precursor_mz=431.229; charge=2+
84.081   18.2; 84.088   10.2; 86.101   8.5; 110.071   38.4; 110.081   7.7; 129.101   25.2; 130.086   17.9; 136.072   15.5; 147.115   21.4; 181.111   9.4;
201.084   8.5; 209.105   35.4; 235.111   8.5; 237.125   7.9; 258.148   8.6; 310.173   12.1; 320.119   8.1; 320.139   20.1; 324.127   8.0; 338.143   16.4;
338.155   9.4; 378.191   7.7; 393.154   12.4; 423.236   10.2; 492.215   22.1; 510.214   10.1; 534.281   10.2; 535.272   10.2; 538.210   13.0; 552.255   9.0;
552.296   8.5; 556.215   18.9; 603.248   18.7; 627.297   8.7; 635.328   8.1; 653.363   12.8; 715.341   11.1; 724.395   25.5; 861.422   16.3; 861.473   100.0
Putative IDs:
* HAEITYK (99%)
Modified residues: none
Elemental formula: C39H60N10O12
Bond coverage: 5 of 6
Order not shown by the fragments: I4-T5
Peak assignments:
110.071  imm. H
209.105  b(2)
724.395  y(6)
129.101  y(1)-H2O
147.115  y(1)
320.139  b(3)-H2O
84.081  imm. K-NH3
130.086  y(1)-NH3
338.143  b(3)
653.363  y(5)
310.173  y(2)
715.341  b(6)
534.281  b(5)-H2O
181.111  a(2)
552.296  b(5)
635.328  y(5)-H2O

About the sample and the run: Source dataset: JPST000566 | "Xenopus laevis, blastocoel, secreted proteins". Taxonomy: Xenopus laevis. The digesting enzyme was trypsin.